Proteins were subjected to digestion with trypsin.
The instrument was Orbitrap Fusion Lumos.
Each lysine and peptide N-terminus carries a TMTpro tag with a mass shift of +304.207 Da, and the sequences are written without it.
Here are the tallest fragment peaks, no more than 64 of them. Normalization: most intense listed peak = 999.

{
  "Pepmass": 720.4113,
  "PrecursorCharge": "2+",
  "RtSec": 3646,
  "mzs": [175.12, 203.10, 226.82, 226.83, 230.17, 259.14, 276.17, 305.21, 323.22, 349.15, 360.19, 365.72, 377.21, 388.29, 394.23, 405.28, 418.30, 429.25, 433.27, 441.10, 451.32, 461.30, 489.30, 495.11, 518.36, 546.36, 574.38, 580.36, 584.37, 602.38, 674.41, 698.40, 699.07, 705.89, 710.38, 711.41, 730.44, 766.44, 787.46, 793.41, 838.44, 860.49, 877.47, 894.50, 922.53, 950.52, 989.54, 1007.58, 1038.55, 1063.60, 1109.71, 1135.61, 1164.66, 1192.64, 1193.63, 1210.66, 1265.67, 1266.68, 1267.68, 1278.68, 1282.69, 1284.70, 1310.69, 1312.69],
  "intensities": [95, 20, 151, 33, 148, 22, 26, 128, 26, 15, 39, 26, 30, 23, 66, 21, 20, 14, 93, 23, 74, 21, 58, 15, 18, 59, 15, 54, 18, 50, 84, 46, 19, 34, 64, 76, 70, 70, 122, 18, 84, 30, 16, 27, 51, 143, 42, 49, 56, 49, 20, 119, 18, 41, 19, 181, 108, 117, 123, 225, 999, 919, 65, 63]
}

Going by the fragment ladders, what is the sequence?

Precursor m/z 720.4113, charge 2+, neutral mass 1438.808 Da.

The y series is read from the C-terminus and starts from water plus a proton (19.018):
y1 175.12: +156.10 = R
y2 276.17: +101.05 = T
y3 377.21: +101.04 = T
y 710.38: +333.17 = a gap, left open
y 838.44: +128.06 = Q
y 1038.55: +200.11 = a gap that may be L/I + S, or T + V (this step gives no order)
From: last y ion; to: whole peptide (MH+); difference: 401.27 = P with the terminal +304.21

b ladder, starting at 1.007 for a proton, read from the N-terminus:
b2 489.30: +488.29 = a gap that may be P + S, after taking off the terminal +304.21 (this step gives no order)
b3 602.38: +113.08 = L/I
b4 730.44: +128.06 = Q
b5 787.46: +57.02 = G
b6 950.52: +163.06 = Y
b7 1063.60: +113.08 = L/I
b8 1164.66: +101.06 = T
From the final b ion to the full peptide (MH+, water subtracted): 257.14 = a gap that may be R + T (this step gives no order)

Joining the ladders at b 489.30 and y 1038.55: 87.03 = S

Matched peptide: PSLQGYITTR. Calculated mass: 1438.810 Da. The ladders do not distinguish L from I.

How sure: near certain, 99%
Labelled peaks: 175.12 is y1 +R; 276.17 is y2 +T; 377.21 is y3 +T; 710.38 is y6 +GYI; 838.44 is y7 +Q; 1038.55 is y9 +SL; 489.30 is b2 +PS; 602.38 is b3 +L; 730.44 is b4 +Q; 787.46 is b5 +G; 950.52 is b6 +Y; 1063.60 is b7 +I; 1164.66 is b8 +T; 259.14 is y2-NH3; 360.19 is y3-NH3; 584.37 is b3-H2O; 461.30 is a2; 574.38 is a3; 922.53 is a6; 711.41 is precursor-H2O^2+; 305.21 is intact tag